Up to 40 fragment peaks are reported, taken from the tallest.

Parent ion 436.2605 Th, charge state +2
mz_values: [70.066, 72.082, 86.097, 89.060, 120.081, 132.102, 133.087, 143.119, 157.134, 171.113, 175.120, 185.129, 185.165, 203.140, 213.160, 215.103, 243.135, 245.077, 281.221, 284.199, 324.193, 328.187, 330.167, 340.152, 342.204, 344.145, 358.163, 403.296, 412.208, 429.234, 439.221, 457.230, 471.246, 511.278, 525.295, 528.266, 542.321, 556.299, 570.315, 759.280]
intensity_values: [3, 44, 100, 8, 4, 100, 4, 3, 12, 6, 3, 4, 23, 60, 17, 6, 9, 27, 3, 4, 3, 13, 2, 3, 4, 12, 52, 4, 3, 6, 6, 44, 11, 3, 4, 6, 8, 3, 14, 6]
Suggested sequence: LVDELVAL (0.99)
PTMs: none; Monoisotopic mass: 870.5062 Da; Precursor mass error: +0.2 ppm; Bond coverage: 6 of 7; Protein's organism: Sordaria macrospora; Precursor neutral mass: 870.506 Da; Termini: one end was not made by the enzyme; Order taken from the database: L1-V2
Matched peaks:
- 86.097: imm(L/I)
- 132.102: y1
- 203.140: y2
- 358.163: int DEL
- 457.230: b4
- 72.082: imm(V)
- 245.077: int DE
- 185.165: a2
- 213.160: b2
- 570.315: b5
- 328.187: b3
- 344.145: int VDE
- 243.135: int EL
- 542.321: a5
- 171.113: int VA
- 439.221: b4-H2O
- 429.234: a4
- 215.103: int VD
- 185.129: y2-H2O
- 284.199: y3-H2O
- 342.204: int ELV
- 324.193: int ELV-H2O
- 143.119: int VA-CO
- 340.152: int DEL-H2O

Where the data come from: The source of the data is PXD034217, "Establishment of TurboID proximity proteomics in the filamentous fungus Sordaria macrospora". Sampled organism(s): Sordaria macrospora. Recorded for this sample: material: mycelium; medium: Sordaria Westergaard's medium with 50 nM biotin and 40 mg/L arginine; time: 4 days growth; treatment: biotin boost 10 µM, 30 min; extract: biotin affinity purification (Strep-Tactin). Digestion was done with trypsin. Mass spectrometer: Q Exactive HF. Processing: isotope clusters collapsed and converted to charge 1; other peaks left as measured.